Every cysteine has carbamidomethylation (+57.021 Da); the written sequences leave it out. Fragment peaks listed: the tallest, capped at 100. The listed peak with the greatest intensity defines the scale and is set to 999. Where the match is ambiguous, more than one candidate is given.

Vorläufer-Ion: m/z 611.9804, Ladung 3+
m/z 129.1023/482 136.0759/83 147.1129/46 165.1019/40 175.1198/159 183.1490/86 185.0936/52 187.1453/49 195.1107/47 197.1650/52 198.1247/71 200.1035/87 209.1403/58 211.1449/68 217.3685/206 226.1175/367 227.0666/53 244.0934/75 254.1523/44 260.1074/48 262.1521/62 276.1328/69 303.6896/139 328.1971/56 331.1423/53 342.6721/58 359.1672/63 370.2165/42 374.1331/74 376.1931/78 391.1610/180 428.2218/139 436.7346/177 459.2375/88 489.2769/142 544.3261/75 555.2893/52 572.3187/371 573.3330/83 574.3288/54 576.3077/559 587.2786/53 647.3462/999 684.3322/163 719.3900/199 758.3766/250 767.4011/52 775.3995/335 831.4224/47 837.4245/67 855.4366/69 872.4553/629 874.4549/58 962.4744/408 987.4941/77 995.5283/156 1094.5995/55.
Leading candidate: KAQMIFQDPQASLNSR
Probability: 99%
Also possible: none
Formula: C78H128N24O25S; Calculated monoisotopic mass: 1832.9203 Da; Matched intensity: 70%; Bond coverage: 12 of 15; Protein: Oligopeptide transport ATP-binding protein OppF (oppF, P72479); Protein positions: 91-106
Fragment matches:
y1 175.1198
int PQ-CO 198.1247
int AQ 200.1035
int PQ 226.1175
int QD 244.0934
int QM 260.1074
y2 262.1521
int FQ 276.1328
b3 328.1971
int AQM 331.1423
y3-NH3 359.1672
y3 376.1931
int FQD 391.1610
y8-NH3^2 428.2218
y8^2 436.7346
b4 459.2375
y4 489.2769
a5 544.3261
b5-NH3 555.2893
b5 572.3187
y5 576.3077
y6 647.3462
b6 719.3900
y7-NH3 758.3766
y7 775.3995
y8-NH3 855.4366
y8 872.4553
b8 962.4744

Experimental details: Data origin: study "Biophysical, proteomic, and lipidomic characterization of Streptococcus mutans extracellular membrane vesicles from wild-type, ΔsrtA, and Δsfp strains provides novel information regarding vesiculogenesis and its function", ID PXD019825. Species of origin: Streptococcus mutans serotype C. Recorded for this sample: material: cytoplasmic membrane; medium: Terleckyj defined medium; genotype: wild type. Enzyme: trypsin. Instrument used: Q Exactive HF.